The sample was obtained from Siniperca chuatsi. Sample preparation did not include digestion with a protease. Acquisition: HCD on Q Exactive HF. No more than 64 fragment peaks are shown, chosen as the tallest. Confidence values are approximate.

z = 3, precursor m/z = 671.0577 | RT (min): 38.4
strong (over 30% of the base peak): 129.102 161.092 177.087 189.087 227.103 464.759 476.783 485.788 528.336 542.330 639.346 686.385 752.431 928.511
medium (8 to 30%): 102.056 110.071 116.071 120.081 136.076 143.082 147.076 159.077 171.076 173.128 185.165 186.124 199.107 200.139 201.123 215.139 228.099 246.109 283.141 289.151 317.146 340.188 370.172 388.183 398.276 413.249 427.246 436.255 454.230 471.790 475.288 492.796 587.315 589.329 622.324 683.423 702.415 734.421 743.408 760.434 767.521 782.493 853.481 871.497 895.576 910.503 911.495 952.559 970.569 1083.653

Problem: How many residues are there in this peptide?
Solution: Length: 21 residues.

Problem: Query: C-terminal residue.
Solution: Glycine, written G.

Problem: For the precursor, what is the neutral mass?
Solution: From (m/z − 1.00728) × 3 we get 2010.151 Da.

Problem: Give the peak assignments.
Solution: 177.09 = y2+ +TG, 475.29 = y5+ +GKL, 589.33 = y6+ +N, 702.42 = y7+ +L, 928.51 = y9+ +PE, 464.76 = y9++, 189.09 = b2+ +ST, 246.11 = b3+ +G, 317.15 = b4+ +A, 388.18 = b5+ +A, 587.32 = b7+ +KA, 686.39 = b8+ +V, 743.41 = b9+ +G, 871.50 = b10+ +K, 436.26 = b10++, 970.57 = b11+ +V, 485.79 = b11++, 1083.65 = b12+ +I, 542.33 = b12++, 159.08 = y2-H2O+, 201.12 = y4-NH3++, 910.50 = y9-H2O+, 171.08 = b2-H2O+, 228.10 = b3-H2O+, 370.17 = b5-H2O+, 853.48 = b10-H2O+, 427.25 = b10-H2O++, 952.56 = b11-H2O+, 476.78 = b11-H2O++, 760.43 = b16-NH3++, 161.09 = a2+, 289.15 = a4+, 143.08 = int. AA, 186.12 = int. GK, 199.11 = int. PE-CO, 200.14 = int. AK, 215.14 = int. LT, 227.10 = int. PE, 340.19 = int. IPE, 398.28 = int. GKVI, 413.25 = int. LNGK, 454.23 = int. PELN, 639.35 = int. PELNGK, 102.06 = imm. E

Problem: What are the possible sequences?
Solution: STGAAKAVGKVIPELNGKLTG
Posterior probability: 0.99